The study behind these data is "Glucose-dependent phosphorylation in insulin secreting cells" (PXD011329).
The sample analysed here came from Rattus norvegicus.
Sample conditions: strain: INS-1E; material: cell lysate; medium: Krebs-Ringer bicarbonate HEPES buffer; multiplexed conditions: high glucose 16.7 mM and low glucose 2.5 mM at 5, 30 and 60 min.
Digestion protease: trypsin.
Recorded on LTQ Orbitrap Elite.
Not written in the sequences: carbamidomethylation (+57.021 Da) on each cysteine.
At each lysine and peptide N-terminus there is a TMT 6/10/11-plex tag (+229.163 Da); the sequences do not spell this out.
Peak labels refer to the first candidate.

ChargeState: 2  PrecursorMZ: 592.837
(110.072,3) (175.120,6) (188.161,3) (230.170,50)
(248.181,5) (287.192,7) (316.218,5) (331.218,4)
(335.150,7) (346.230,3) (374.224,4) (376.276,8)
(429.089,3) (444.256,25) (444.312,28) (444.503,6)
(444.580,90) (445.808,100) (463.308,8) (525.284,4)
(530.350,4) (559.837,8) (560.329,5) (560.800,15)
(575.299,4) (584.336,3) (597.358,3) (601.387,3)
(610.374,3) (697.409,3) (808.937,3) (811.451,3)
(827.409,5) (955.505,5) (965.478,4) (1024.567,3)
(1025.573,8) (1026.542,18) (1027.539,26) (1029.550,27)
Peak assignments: y(1)+ = 376.276, y(2)+ = 463.308, y(3)+ = 610.374, y(4)+ = 697.409, y(6)+ = 811.451, b(1)+ = 287.192, b(2)+ = 374.224, b(5)+ = 575.299, a(2)+ = 346.230, whole tag = 230.170
Proposed peptide: GSGGSFSK 0.90
Modified residues: only the fixed ones
Calculated mass: 1183.6603 Da
Explained intensity: 18%
Cleavages seen: 6 of 7